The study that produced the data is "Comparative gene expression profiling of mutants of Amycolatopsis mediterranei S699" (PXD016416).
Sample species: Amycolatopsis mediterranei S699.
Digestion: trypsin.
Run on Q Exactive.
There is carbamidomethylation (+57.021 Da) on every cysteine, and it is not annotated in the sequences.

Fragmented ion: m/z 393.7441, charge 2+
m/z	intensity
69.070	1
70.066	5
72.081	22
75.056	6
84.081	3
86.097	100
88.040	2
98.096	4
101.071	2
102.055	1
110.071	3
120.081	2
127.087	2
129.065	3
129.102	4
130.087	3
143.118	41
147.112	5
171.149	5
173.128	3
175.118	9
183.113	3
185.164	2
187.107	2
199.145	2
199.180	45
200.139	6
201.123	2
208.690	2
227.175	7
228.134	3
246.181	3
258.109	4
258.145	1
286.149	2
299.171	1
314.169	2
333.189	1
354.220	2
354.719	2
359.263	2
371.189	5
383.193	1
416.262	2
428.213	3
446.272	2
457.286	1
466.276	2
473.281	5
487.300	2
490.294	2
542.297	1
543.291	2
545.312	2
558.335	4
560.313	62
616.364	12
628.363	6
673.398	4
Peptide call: LISGLQR
Confidence: almost certain
Lower-ranked matches: none found
Precursor error: -2.9 ppm; Explained intensity: 58%; Cleavages seen: 5 of 6; Protein: Protein GrpE (grpE, A0A9R0P7P7); Protein's organism: Amycolatopsis mediterranei
Marked peaks: 86.10 immonium L/I, 101.07 immonium Q, 173.13 int. IS-CO, 175.12 y1, 183.11 int. IS-H2O, 199.18 a2, 201.12 int. IS, 227.18 b2, 258.15 int. ISG, 286.15 y2-NH3, 299.17 int. GLQ, 416.26 y3, 473.28 y4, 542.30 y5-H2O, 543.29 y5-NH3, 560.31 y5, 673.40 y6